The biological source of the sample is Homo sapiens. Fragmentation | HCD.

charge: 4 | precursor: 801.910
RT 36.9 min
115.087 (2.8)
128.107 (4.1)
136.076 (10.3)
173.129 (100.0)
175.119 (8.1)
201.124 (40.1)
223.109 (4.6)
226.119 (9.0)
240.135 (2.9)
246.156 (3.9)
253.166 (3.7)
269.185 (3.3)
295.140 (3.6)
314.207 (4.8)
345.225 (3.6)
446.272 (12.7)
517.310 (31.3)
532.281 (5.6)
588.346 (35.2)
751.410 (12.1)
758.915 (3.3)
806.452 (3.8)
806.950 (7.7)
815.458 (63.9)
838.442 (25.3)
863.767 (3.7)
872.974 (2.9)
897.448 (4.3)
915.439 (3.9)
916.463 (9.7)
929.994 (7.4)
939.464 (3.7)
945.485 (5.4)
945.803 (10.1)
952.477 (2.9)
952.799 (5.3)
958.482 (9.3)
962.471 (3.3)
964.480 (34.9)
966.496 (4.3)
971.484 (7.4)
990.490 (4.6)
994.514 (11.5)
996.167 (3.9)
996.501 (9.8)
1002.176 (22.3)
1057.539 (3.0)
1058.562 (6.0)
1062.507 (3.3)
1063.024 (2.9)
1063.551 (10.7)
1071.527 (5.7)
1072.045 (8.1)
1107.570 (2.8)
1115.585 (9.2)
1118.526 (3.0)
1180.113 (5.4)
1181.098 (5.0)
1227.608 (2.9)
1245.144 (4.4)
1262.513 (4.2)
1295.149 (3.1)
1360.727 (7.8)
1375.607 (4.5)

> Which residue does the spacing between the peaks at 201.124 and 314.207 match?
Gap 113.083: leucine or isoleucine (L/I), residue mass 113.084.

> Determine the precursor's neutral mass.
The neutral mass is 3203.611 Da, from (m/z − 1.00728) × 4.

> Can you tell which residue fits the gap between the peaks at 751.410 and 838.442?
The spacing of 87.032 matches serine (S), whose residue mass is 87.032.

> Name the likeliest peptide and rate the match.
SLLGSGTTEENKENDLRPSLPQSYAATVAR
ID confidence: high, 99%

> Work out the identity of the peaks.
175.12  y1
246.16  y2
345.23  y3
446.27  y4
517.31  y5
588.35  y6
751.41  y7
838.44  y8
966.50  y9
1063.55  y10
532.28  y10 2+
1360.73  y13
758.92  y14 2+
815.46  y15 2+
872.97  y16 2+
929.99  y17 2+
994.51  y18 2+
1058.56  y19 2+
1115.59  y20 2+
1180.11  y21 2+
1295.15  y23 2+
863.77  y23 3+
897.45  y24 3+
916.46  y25 3+
964.48  y27 3+
1002.18  y28 3+
201.12  b2
314.21  b3
971.48  b18 2+
1071.53  b20 2+
1227.61  b23 2+
806.45  y15-H2O 2+
806.95  y15-NH3 2+
962.47  b18-H2O 2+
1063.02  b20-NH3 2+
173.13  a2
226.12  internal PQ
136.08  Y immonium

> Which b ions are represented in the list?
b2, b3, b18, b20 and b23.

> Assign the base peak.
The m/z 173.129 peak is a2, meaning the first 2 residues (SL), charge 1+, minus CO.

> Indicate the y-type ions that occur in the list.
y1, y2, y3, y4, y5, y6, y7, y8, y9, y10, y13, y14, y15, y16, y17, y18, y19, y20, y21, y23, y24, y25, y27 and y28.

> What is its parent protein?
WD repeat domain phosphoinositide-interacting protein 1 (WIPI1, Q5MNZ9), residues 358 to 387.